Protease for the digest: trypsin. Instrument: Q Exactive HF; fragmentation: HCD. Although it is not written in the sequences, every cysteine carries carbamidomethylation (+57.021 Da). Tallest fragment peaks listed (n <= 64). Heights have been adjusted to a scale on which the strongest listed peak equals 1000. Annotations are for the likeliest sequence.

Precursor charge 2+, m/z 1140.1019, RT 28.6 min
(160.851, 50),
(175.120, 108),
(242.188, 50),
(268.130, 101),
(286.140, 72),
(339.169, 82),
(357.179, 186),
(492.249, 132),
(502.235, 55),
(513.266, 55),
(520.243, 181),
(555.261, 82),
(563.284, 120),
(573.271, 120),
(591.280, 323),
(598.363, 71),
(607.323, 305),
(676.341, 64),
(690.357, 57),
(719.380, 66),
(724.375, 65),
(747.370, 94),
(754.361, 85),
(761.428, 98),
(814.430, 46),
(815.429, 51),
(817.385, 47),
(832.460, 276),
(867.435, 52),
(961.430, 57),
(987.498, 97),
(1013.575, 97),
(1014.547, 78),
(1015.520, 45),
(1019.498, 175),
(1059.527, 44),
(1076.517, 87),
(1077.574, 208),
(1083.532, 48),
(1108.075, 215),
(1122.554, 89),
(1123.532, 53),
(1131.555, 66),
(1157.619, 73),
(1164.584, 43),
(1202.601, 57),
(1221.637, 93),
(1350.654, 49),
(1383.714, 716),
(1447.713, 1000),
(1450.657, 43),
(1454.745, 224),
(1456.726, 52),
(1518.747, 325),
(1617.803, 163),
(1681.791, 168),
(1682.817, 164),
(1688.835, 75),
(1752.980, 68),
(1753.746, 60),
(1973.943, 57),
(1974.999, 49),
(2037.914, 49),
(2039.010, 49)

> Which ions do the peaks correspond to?
y1: 175.120
b2: 242.188
PST-H2O internal: 268.130
PST internal: 286.140
PSTA internal: 357.179
y4-H2O: 492.249
PSTAY internal: 520.243
PSTAYA internal: 591.280
b6: 598.363
y5: 607.323
y6-CH4SO: 690.357
y13++: 724.375
y6: 754.361
b7: 761.428
b8-H2O: 814.430
b8-NH3: 815.429
b8: 832.460
y7: 867.435
y19++: 1019.498
y9: 1077.574
y20++: 1083.532
precursor-NH3++: 1131.555
b12: 1202.601
y11: 1221.637
y12: 1350.654
y13: 1447.713
y14: 1518.747

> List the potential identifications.
LKPSTAYAPEGSPILM[Oxidation]PAYTR
Confidence: near certain, 98%